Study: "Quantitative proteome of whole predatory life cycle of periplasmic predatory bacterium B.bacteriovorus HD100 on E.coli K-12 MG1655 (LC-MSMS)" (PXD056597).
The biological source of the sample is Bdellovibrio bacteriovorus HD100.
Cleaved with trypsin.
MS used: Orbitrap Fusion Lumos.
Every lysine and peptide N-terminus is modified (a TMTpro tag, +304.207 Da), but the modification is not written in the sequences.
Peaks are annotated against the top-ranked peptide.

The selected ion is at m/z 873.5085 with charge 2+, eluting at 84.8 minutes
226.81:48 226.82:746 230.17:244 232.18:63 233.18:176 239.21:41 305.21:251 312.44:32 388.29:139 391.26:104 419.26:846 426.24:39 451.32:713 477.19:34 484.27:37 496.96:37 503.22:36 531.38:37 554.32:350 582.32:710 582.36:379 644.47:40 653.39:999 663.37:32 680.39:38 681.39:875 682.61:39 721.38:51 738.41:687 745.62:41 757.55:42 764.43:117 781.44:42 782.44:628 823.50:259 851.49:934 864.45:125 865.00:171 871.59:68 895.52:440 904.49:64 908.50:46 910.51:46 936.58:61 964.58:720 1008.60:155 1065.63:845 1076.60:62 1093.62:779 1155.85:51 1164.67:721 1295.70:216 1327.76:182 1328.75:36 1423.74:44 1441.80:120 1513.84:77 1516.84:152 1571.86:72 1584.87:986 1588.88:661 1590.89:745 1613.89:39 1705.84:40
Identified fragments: tag ion at 305.21; a1 at 391.26; b1 at 419.26; y1 at 451.32; a2 at 554.32; b2 at 582.32; y2 at 582.36; y3 at 653.39; b3-H2O at 663.37; b3 at 681.39; b4-NH3 at 721.38; b4 at 738.41; y4-H2O at 764.43; y4 at 782.44; a5 at 823.50; b5 at 851.49; p-NH3 2+ at 865.00; y5 at 895.52; a6 at 936.58; b6 at 964.58; y6 at 1008.60; y7 at 1065.63; b7-NH3 at 1076.60; b7 at 1093.62; b9 at 1295.70; y9 at 1327.76
Candidates:
1. NYVGLIEAMK: 0.99
Calculated monoisotopic mass: 1745.0043 Da
Precursor mass error: -1.0 ppm
Intensity explained: 66%
Cleavages seen: 9 of 9
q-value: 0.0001
Organism: Bdellovibrio bacteriovorus
Precursor neutral mass: 1745.002 Da